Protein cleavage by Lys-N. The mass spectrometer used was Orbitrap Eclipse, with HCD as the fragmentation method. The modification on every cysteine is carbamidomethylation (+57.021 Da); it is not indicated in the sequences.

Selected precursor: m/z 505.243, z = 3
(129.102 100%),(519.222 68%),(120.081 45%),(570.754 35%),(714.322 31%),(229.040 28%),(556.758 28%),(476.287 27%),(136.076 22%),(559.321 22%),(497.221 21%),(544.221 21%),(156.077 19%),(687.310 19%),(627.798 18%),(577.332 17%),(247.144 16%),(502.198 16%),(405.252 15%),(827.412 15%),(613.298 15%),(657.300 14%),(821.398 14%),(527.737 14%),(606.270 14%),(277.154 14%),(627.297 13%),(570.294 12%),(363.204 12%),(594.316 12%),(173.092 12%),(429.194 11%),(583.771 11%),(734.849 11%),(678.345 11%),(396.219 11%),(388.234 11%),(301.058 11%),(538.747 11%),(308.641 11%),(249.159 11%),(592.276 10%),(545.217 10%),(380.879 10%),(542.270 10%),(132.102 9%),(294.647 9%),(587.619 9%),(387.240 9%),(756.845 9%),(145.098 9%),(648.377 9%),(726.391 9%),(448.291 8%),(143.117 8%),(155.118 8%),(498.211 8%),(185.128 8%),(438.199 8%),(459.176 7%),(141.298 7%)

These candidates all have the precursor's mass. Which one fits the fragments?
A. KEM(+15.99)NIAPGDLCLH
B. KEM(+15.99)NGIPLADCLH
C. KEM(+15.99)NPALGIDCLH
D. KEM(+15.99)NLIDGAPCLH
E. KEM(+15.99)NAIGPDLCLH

C, peptide KEM(+15.99)NPALGIDCLH. The b and y ions that match come to 6 for A, 4 for B, 9 for C, 3 for D and 5 for E.

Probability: 99%
Assignments: 156.08 (y1), 308.64 (b5²⁺), 429.19 (y3), 502.20 (b4-NH3), 519.22 (b4), 544.22 (y4), 657.30 (y5), 687.31 (b6), 714.32 (y6), 827.41 (y7)